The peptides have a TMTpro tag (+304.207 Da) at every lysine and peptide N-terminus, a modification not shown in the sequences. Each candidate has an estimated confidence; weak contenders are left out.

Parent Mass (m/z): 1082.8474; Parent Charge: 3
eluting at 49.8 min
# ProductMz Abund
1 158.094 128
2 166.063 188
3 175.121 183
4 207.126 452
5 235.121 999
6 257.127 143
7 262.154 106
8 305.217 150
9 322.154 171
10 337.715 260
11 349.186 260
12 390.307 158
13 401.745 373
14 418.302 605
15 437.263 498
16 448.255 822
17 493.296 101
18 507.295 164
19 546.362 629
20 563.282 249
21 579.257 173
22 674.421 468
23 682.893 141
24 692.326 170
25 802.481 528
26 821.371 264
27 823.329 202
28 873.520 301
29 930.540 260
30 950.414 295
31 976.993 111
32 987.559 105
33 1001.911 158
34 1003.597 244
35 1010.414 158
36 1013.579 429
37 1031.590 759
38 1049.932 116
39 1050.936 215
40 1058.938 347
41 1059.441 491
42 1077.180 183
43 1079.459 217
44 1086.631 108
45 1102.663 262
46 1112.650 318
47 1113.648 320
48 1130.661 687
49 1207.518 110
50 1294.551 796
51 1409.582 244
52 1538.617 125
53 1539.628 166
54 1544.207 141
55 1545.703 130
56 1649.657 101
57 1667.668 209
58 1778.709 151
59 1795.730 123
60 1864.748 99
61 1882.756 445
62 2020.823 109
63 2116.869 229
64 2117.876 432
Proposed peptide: IQQQAGTVPHSQEEDSQEEEEDVSSR
Confidence: near certain, 99%
Close rivals: nothing close
Mods: only the fixed ones
Molecular formula: C125[13C]7H209N37[15N]2O56
Calculated mass: 3245.4881 Da
Mass error: +9.9 ppm
Matched intensity: 85%
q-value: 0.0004
Source protein: Transmembrane protein 51 (Tmem51, Q99LG1)
Location: 99-124
Taxon: Mus musculus
Precursor neutral mass: 3245.520 Da
Residues whose order the peaks leave open: none
Peak assignments:
m/z 158.094: y1-NH3
m/z 175.121: y1
m/z 207.126: internal PH-CO
m/z 235.121: internal PH
m/z 257.127: internal QQ
m/z 262.154: y2
m/z 305.217: intact tag
m/z 322.154: internal PHS
m/z 349.186: y3
m/z 390.307: a1
m/z 418.302: b1
m/z 448.255: y4
m/z 546.362: b2
m/z 563.282: y5
m/z 579.257: internal PHSQE
m/z 674.421: b3
m/z 682.893: b10^2+
m/z 692.326: y6
m/z 802.481: b4
m/z 821.371: y7
m/z 873.520: b5
m/z 930.540: b6
m/z 950.414: y8
m/z 976.993: b15^2+
m/z 1003.597: a7
m/z 1010.414: y17^2+
m/z 1013.579: b7-H2O
m/z 1031.590: b7
m/z 1049.932: y18-H2O^2+
m/z 1058.938: y18^2+
m/z 1059.441: y18^2+ M+1
m/z 1077.180: p-NH3^3+
m/z 1079.459: y9
m/z 1102.663: a8
m/z 1112.650: b8-H2O
m/z 1113.648: b8-H2O M+1
m/z 1130.661: b8
m/z 1207.518: y10
m/z 1294.551: y11
m/z 1409.582: y12
m/z 1538.617: y13
m/z 1539.628: y13 M+1
m/z 1649.657: y14-H2O
m/z 1667.668: y14
m/z 1778.709: y15-NH3
m/z 1795.730: y15
m/z 1864.748: y16-H2O
m/z 1882.756: y16
m/z 2116.869: y18
m/z 2117.876: y18 M+1

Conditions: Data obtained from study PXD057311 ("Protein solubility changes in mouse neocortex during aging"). Derived from Mus musculus. Sample conditions: run type: fraction series; material: neocortex; fraction: basic pH fraction 30. Digestion protease: trypsin. Fragmentation: HCD; instrument: Orbitrap Exploris 480.